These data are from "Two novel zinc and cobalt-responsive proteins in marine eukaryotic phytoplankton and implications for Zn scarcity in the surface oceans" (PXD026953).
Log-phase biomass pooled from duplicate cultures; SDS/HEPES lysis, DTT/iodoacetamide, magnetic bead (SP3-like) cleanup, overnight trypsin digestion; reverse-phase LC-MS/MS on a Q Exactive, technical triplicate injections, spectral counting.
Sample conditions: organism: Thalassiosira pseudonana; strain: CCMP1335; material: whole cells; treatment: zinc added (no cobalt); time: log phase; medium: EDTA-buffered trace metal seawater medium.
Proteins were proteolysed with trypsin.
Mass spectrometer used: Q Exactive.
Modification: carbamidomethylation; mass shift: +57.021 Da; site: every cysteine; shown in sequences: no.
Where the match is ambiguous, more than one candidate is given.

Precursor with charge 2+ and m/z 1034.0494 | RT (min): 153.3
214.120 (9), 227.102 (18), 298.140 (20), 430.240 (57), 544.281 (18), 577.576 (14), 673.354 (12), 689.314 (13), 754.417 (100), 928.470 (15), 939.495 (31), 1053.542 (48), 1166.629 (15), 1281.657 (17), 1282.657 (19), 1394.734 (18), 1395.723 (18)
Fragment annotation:
  227.102 PE internal
  298.140 PEA internal
  430.240 y4+
  544.281 y5+
  673.354 b6+
  689.314 PEAYLD internal
  754.417 y7+
  939.495 y9+
  1053.542 y10+
  1166.629 y11+
  1281.657 y12+
  1282.657 y12+ isotope
  1394.734 y13+
Proposed sequence: VLPEAYLDINGQPINPSAR
Conf.: 0.90
Other candidates: -
Formula: C92H147N25O29; Precursor error: +2.2 ppm; Matched intensity: 87%; Source protein: Vacuolar proton pump subunit B (VAT1, B8C0L1); Location: 131-149